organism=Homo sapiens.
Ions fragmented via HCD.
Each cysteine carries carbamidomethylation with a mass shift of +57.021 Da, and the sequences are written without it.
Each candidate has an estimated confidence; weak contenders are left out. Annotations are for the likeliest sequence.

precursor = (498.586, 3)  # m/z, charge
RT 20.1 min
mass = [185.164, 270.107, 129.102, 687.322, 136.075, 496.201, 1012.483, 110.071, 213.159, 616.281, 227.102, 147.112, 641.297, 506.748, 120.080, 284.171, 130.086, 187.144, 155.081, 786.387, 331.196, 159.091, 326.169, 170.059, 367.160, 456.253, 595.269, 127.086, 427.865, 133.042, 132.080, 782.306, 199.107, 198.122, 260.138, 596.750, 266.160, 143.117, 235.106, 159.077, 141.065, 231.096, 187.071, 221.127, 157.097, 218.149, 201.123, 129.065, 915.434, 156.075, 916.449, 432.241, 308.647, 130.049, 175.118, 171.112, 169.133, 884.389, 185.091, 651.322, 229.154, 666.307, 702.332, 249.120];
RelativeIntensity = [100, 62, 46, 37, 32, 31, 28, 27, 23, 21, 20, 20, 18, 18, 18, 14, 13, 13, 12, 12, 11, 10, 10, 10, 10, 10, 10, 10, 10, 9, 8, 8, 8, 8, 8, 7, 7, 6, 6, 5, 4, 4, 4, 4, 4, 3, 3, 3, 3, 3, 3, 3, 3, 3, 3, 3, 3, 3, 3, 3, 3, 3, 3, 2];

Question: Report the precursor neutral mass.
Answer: 1492.736 Da. Working: subtract the proton mass 1.00728 from the m/z, then multiply by 3.

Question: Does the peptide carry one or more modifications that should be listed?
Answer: No, nothing to report.

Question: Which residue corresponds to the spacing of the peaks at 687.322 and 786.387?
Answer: The peaks are 99.065 apart, matching valine (V) with residue mass 99.068.

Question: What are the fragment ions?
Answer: {"147.11": "y(1)", "284.17": "y(2)", "456.25": "y(4)", "616.28": "y(5)", "308.65": "y(5)(2+)", "687.32": "y(6)", "786.39": "y(7)", "915.43": "y(8)", "1012.48": "y(9)", "506.75": "y(9)(2+)", "641.30": "y(12)(2+)", "427.87": "y(12)(3+)", "213.16": "b(2)", "129.10": "y(1)-H2O", "130.09": "y(1)-NH3", "266.16": "y(2)-H2O", "185.16": "a(2)", "127.09": "PG-CO internal", "143.12": "VA-CO internal", "155.08": "PG internal", "171.11": "VA internal", "199.11": "PE-CO internal", "227.10": "PE internal", "270.11": "PGD internal", "326.17": "PEV internal", "367.16": "PGDP internal", "496.20": "PGDPE internal", "595.27": "PGDPEV internal", "110.07": "H immonium", "133.04": "C(cam) immonium"}

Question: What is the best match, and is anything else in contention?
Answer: LVPGDPEVACTAHK, probability 99%